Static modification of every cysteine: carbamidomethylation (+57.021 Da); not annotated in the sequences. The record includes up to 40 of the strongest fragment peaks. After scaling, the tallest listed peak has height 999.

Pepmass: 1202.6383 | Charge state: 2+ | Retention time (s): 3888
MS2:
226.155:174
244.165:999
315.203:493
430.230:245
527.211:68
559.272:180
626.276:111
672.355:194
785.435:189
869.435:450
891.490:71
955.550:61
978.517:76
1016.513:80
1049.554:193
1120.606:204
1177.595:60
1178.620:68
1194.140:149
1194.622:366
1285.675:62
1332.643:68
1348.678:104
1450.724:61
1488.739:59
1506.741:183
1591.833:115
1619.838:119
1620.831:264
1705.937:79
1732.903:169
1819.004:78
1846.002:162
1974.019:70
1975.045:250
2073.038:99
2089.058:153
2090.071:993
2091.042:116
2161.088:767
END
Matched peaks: 244.165: y2 +PK, 315.203: y3 +A, 430.230: y4 +D, 559.272: y5 +E, 672.355: y6 +L, 785.435: y7 +L, 955.550: y9 +GI, 891.490: b7, 978.517: b8 +S, 1049.554: b9 +A, 1120.606: b10 +A, 1177.595: b11 +G, 1348.678: b13 +GN, 1506.741: b15 +TG, 1619.838: b16 +I, 1732.903: b17 +L, 1846.002: b18 +L, 1975.045: b19 +E, 2090.071: b20 +D, 2161.088: b21 +A, 226.155: y2-H2O, 1488.739: b15-H2O, 2073.038: b20-NH3, 1591.833: a16, 1194.140: precursor-NH3²⁺
Best hit: RVFINNFSAAGGNTGILLEDAPK (very high)
Chemical formula: C107H170N30O33; Mass error: +3.1 ppm; Intensity explained: 75%; Backbone bonds with an ion: 14 of 22; Precursor neutral mass: 2403.262 Da

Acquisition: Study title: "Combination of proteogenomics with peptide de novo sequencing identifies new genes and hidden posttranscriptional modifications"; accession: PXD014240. Species sampled: Sordaria macrospora. Experimental condition: strain: R19027 (wild type); genotype: wild type; genome: PRJNA391581; material: mycelium; time: 7 days; medium: BMM liquid medium; method: trypsin digestion, pH 8. Digestion of the proteins employed trypsin.